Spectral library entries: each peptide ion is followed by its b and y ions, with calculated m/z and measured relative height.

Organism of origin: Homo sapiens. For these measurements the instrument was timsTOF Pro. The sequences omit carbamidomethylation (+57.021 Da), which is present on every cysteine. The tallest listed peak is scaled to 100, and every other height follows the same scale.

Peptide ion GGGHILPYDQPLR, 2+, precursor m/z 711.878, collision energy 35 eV
309.131 57 b_4
385.256 35 y_3
422.215 35 b_5
513.314 30 y_4
535.299 31 b_6
628.341 20 y_5
791.405 28 y_6
795.415 47 b_8
888.457 100 y_7
910.442 36 b_9
1001.541 40 y_8
1114.625 34 y_9

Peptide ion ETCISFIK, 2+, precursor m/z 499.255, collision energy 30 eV
407.265 36 y_3
494.297 51 y_4
607.381 69 y_5
767.412 100 y_6
868.460 40 y_7

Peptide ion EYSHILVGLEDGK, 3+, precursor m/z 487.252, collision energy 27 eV
319.161 100 y_3
448.204 54 y_4
517.204 57 b_4
561.288 19 y_5
584.322 67 y_11(2+)
618.309 90 y_6
630.288 58 b_5
657.322 36 b_12(2+)
717.378 44 y_7
743.372 62 b_6
830.462 18 y_8

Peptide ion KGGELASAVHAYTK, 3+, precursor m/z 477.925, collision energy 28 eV
372.188 7 b_4
411.224 100 y_3
474.251 67 y_9(2+)
482.261 25 y_4
485.272 25 b_5
556.309 33 b_6
619.320 35 y_5
643.330 34 b_13(2+)
643.341 26 b_7
652.336 75 y_13(2+)
714.378 15 b_8
718.388 23 y_6
789.425 33 y_7
813.446 17 b_9
876.457 39 y_8
947.495 41 y_9

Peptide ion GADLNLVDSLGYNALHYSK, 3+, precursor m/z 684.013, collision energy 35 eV
357.177 66 b_4
471.220 58 b_5
534.267 95 y_4
583.304 69 y_10(2+)
584.304 57 b_6
626.820 96 y_11(2+)
684.333 70 y_12(2+)
718.388 51 y_6
733.867 100 y_13(2+)
832.431 39 y_7
961.486 99 y_17(2+)
995.495 20 y_8
1052.516 89 y_9
1367.659 38 y_12

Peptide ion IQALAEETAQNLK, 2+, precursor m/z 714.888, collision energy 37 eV
242.150 85 b_2
313.187 96 b_3
374.240 100 y_3
426.271 80 b_4
502.298 100 y_4
573.336 68 y_5
674.383 92 y_6
803.426 27 y_7
932.468 87 y_8
1003.505 57 y_9
1116.589 33 y_10
1187.627 53 y_11

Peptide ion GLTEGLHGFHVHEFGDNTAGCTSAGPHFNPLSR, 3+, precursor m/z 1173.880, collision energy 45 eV
472.288 12 y_4
586.331 73 y_5
733.399 73 y_6
1049.516 100 b_10
1283.649 85 y_12
1285.644 48 b_12

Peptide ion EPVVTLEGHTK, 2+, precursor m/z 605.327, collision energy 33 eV
227.103 29 b_2
385.219 52 y_3
442.241 45 y_4
526.287 26 b_5
571.283 39 y_5
639.371 18 b_6
684.367 49 y_6
768.414 26 b_7
785.415 100 y_7
825.435 16 b_8
884.484 41 y_8
983.552 23 y_9
1063.542 15 b_10

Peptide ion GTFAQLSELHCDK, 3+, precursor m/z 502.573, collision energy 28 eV
262.140 48 y_2
422.170 61 y_3
444.698 100 y_7(2+)
559.229 99 y_4
618.325 43 b_6
672.313 55 y_5
674.322 51 y_11(2+)
801.356 38 y_6
834.399 30 b_8
888.388 55 y_7
1001.472 43 y_8

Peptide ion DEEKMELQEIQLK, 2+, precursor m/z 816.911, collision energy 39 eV
245.077 85 b_2
260.197 100 y_2
388.255 54 y_3
501.340 77 y_4
502.214 47 b_4
630.382 25 y_5
758.441 41 y_6
762.297 81 b_6
871.525 28 y_7
1000.567 68 y_8
1131.608 82 y_9
1245.567 84 b_10

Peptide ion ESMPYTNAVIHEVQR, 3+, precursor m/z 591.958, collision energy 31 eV
531.289 48 y_4
583.817 87 y_10(2+)
665.349 100 y_11(2+)
668.347 47 y_5
713.875 62 y_12(2+)
781.432 18 y_6
880.500 47 y_7
1065.580 51 y_9

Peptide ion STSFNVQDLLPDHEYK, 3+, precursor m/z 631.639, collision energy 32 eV
439.219 38 y_3
537.230 47 b_5
576.278 66 y_4
629.309 64 y_10(2+)
678.843 100 y_11(2+)
691.305 33 y_5
764.357 6 b_7
788.357 72 y_6
809.399 79 y_13(2+)
852.915 70 y_14(2+)
879.384 42 b_8
901.441 34 y_7
903.439 38 y_15(2+)
1014.525 83 y_8
1129.552 7 y_9
1257.611 13 y_10

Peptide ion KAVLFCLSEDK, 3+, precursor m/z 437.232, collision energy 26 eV
262.140 46 y_2
299.208 48 b_3
376.168 100 y_6(2+)
412.292 52 b_4
478.214 78 y_4
559.360 46 b_5
591.297 20 y_10(2+)
591.298 13 y_5
719.391 52 b_6
751.329 63 y_6
898.398 50 y_7

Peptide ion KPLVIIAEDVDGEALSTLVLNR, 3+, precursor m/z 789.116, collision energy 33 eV
339.239 39 b_3
402.246 43 y_3
438.307 46 b_4
490.295 54 b_9(2+)
501.314 32 y_4
551.392 65 b_5
586.835 52 y_11(2+)
597.342 57 b_11(2+)
614.398 28 y_5
625.853 46 b_12(2+)
664.476 86 b_6
690.374 50 b_13(2+)
715.446 47 y_6
725.893 50 b_14(2+)
735.513 52 b_7
782.435 73 b_15(2+)
802.478 100 y_7
815.918 56 y_15(2+)
915.562 52 y_8
933.017 24 b_18(2+)
979.582 23 b_9
986.599 74 y_9
1078.651 54 b_10
1172.663 14 y_11
1193.678 27 b_11
1250.699 29 b_12
1287.690 22 y_12
1450.779 67 b_14
1563.863 24 b_15